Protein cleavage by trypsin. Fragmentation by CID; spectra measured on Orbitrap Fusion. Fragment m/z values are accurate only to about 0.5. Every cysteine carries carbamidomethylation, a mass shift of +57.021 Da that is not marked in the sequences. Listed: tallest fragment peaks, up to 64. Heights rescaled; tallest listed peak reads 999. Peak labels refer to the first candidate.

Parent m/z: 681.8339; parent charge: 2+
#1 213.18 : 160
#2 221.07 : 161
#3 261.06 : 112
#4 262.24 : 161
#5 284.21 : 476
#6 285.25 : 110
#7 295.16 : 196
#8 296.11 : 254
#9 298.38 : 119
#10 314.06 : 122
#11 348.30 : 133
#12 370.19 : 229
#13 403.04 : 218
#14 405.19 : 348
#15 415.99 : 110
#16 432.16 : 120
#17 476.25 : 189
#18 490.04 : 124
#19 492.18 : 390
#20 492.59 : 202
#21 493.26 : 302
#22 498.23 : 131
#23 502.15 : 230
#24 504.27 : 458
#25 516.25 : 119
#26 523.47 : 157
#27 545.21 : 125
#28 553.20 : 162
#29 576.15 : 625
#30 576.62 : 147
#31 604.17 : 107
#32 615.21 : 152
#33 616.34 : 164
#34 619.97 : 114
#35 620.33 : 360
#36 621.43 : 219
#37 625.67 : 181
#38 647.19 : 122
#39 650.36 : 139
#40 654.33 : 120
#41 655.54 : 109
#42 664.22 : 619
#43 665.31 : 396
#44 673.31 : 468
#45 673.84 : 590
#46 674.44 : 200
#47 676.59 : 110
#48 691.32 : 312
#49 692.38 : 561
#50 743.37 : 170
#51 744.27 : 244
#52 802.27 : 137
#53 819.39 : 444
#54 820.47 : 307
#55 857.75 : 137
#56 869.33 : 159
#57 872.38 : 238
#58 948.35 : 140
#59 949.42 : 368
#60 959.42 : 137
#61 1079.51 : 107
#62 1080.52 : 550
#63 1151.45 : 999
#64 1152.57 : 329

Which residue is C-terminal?
The residue is lysine (K).

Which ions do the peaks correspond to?
261.06: y2, 348.30: y3, 405.19: y4, 492.18: y5, 620.33: y6, 691.32: y7, 819.39: y8, 948.35: y9, 1079.51: y10, 213.18: b2, 284.21: b3, 743.37: b7, 654.33: b6-H2O, 516.25: a5

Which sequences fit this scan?
1. LVAMEQAQSGSNK [99%]

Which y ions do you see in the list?
y2, y3, y4, y5, y6, y7, y8, y9 and y10.

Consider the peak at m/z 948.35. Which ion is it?
Ion y9 is the peak at m/z 948.35: the last 9 residues (EQAQSGSNK), charge 1+.